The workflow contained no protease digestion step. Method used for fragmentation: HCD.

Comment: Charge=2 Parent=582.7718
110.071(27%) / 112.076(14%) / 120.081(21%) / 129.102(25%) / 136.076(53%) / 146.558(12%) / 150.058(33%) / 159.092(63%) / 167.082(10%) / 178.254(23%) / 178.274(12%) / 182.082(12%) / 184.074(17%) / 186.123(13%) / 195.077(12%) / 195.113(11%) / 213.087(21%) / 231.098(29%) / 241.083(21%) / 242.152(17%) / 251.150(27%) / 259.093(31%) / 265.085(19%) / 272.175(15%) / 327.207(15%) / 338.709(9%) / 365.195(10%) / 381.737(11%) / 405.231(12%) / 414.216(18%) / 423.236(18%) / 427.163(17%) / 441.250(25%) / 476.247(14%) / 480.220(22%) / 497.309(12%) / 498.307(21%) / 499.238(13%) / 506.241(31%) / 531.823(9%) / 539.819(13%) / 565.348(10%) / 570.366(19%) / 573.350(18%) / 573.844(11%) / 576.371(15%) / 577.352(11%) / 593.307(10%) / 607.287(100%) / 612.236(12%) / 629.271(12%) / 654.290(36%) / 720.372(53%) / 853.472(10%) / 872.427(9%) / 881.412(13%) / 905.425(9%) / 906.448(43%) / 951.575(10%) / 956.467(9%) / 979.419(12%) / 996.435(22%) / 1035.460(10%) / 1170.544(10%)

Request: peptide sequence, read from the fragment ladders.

The precursor is at m/z 582.7718, its charge is 2+, and its neutral mass is 1163.529 Da.

Take water plus a proton (19.018) as the start and read the y series from the C-terminus:
y1 150.058: +131.040 = M
y? 506.241: +356.183 = an unresolved gap
y? 607.287: +101.046 = T
y? 720.372: +113.085 = L/I
y? 906.448: +186.076 = W
How far from the last y ion to MH+? 258.09 = perhaps E + E

Together the steps give (258.09 Da)WLT(356.183 Da)M, with each open stretch written as its mass. Leu and Ile weigh the same, so both are written L.

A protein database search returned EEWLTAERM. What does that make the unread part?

258.09 Da is EE, whose residues add up to 258.085.
356.183 Da is AER, whose residues add up to 356.181.
The peptide's calculated mass is 1163.528 Da.

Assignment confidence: 99%
Peak labels:
m/z 150.058: y1
m/z 506.241: y4
m/z 607.287: y5
m/z 720.372: y6
m/z 906.448: y7
m/z 259.093: b2
m/z 241.083: b2-H2O
m/z 427.163: b3-H2O
m/z 499.238: b8-H2O++
m/z 231.098: a2
m/z 159.092: imm(W)